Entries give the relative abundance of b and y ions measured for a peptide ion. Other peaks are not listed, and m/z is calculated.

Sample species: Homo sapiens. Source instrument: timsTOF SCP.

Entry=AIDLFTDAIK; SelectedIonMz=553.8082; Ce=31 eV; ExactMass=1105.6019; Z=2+
> 260.197:13 "y2"
> 300.155:30 "b3"
> 331.234:29 "y3"
> 413.239:20 "b4"
> 446.261:7 "y4"
> 547.309:50 "y5"
> 560.308:3 "b5"
> 661.356:9 "b6"
> 694.377:100 "y6"
> 776.383:13 "b7"
> 807.461:29 "y7"
> 922.488:50 "y8"
> 1035.572:4 "y9"

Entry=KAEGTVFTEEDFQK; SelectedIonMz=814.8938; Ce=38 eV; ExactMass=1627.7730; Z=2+
> 329.182:82 "b3"
> 386.203:97 "b4"
> 422.240:63 "y3"
> 487.251:100 "b5"
> 537.267:55 "y4"
> 586.320:33 "b6"
> 666.309:50 "y5"
> 733.388:24 "b7"
> 795.352:45 "y6"
> 896.400:9 "y7"
> 963.478:24 "b9"
> 1043.468:45 "y8"
> 1092.521:43 "b10"
> 1207.548:59 "b11"
> 1354.616:59 "b12"
> 1429.648:43 "y12"
> 1500.685:45 "y13"

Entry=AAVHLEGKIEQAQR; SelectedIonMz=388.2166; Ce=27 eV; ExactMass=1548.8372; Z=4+
> 303.178:7 "y2"
> 374.215:66 "y3"
> 465.262:96 "y8^2"
> 502.273:100 "y4"
> 586.325:93 "y10^2"
> 624.341:73 "b12^2"
> 631.316:53 "y5"
> 654.855:81 "y11^2"
> 744.400:39 "y6"
> 872.495:58 "y7"
> 929.516:65 "y8"
> 1058.559:80 "y9"

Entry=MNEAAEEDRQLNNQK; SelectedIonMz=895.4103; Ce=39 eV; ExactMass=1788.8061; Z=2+
> 275.171:91 "y2"
> 375.133:58 "b3"
> 446.170:79 "b4"
> 646.250:42 "b6"
> 775.293:100 "b7"
> 890.320:59 "b8"
> 1144.571:17 "y9"

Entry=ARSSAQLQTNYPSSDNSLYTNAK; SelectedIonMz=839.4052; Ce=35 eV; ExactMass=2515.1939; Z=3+
> 421.728:49 "b8^2"
> 433.241:69 "y4"
> 529.273:100 "b10^2"
> 556.765:37 "y10^2"
> 596.304:37 "y5"
> 601.305:26 "b6"
> 610.805:59 "b11^2"
> 648.807:47 "y12^2"
> 659.331:42 "b12^2"
> 709.388:23 "y6"
> 714.389:25 "b7"
> 730.339:37 "y13^2"
> 746.363:30 "b14^2"
> 787.360:36 "y14^2"
> 796.420:42 "y7"
> 842.448:35 "b8"
> 901.913:28 "y16^2"
> 910.463:24 "y8"
> 943.496:37 "b9"
> 960.956:31 "b18^2"
> 1025.490:31 "y9"
> 1057.538:26 "b10"
> 1112.522:8 "y10"
> 1199.554:15 "y11"
> 1220.602:33 "b11"
> 1296.607:35 "y12"

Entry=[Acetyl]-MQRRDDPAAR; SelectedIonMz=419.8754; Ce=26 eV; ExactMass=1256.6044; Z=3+
> 207.627:36 "y4^2"
> 246.156:23 "y2"
> 317.193:32 "y3"
> 365.177:25 "b5^2"
> 414.246:75 "y4"
> 422.690:100 "b6^2"
> 458.218:34 "b3"
> 506.735:30 "b8^2"
> 529.273:23 "y5"
> 542.254:26 "b9^2"
> 542.784:38 "y9^2"
> 614.319:25 "b4"
> 644.300:27 "y6"
> 729.346:22 "b5"

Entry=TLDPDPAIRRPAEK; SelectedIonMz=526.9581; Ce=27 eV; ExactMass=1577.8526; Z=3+
> 215.139:19 "b2"
> 330.166:11 "b3"
> 347.193:7 "y3"
> 427.219:8 "b4"
> 444.245:10 "y4"
> 519.314:100 "y9^2"
> 542.246:9 "b5"
> 568.315:11 "b10^2"
> 576.828:12 "y10^2"
> 600.346:8 "y5"
> 616.841:12 "b11^2"
> 625.354:59 "y11^2"
> 682.868:69 "y12^2"
> 739.410:9 "y13^2"
> 756.448:6 "y6"
> 869.532:8 "y7"

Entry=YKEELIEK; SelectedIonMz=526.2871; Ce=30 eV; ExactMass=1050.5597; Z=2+
> 276.155:36 "y2"
> 292.166:41 "b2"
> 389.239:43 "y3"
> 421.208:38 "b3"
> 502.324:21 "y4"
> 550.251:46 "b4"
> 631.366:66 "y5"
> 663.335:54 "b5"
> 760.409:100 "y6"
> 776.419:24 "b6"
> 888.504:26 "y7"

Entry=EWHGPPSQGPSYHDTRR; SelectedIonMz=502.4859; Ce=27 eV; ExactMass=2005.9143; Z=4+
> 216.638:43 "y3^2"
> 352.661:22 "b6^2"
> 396.177:51 "b7^2"
> 424.212:42 "y6^2"
> 453.188:31 "b3"
> 467.728:67 "y7^2"
> 510.210:47 "b4"
> 516.255:100 "y8^2"
> 544.765:88 "y9^2"
> 547.295:42 "y4"
> 607.262:57 "b5"
> 652.311:50 "y11^2"
> 700.837:58 "y12^2"
> 749.363:42 "y13^2"
> 788.334:23 "b14^2"
> 791.347:47 "b7"

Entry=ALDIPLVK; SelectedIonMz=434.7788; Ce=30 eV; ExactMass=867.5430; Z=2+
> 300.155:90 "b3"
> 359.265:94 "y3"
> 456.318:52 "y4"
> 569.402:47 "y5"
> 684.429:100 "y6"
> 797.513:27 "y7"

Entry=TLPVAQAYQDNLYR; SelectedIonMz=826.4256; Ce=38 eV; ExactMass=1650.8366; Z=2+
> 312.192:52 "b3"
> 482.297:67 "b5"
> 565.309:44 "y4"
> 610.356:52 "b6"
> 680.336:100 "y5"
> 681.393:34 "b7"
> 808.395:72 "y6"
> 971.458:51 "y7"
> 972.515:42 "b9"
> 1042.495:41 "y8"
> 1437.712:8 "y12"

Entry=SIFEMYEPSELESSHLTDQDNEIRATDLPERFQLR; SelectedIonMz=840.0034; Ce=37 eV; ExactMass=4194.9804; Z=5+
> 348.192:56 "b3"
> 477.234:72 "b4"
> 529.809:100 "y8^2"
> 608.275:54 "b5"
> 900.381:18 "b7"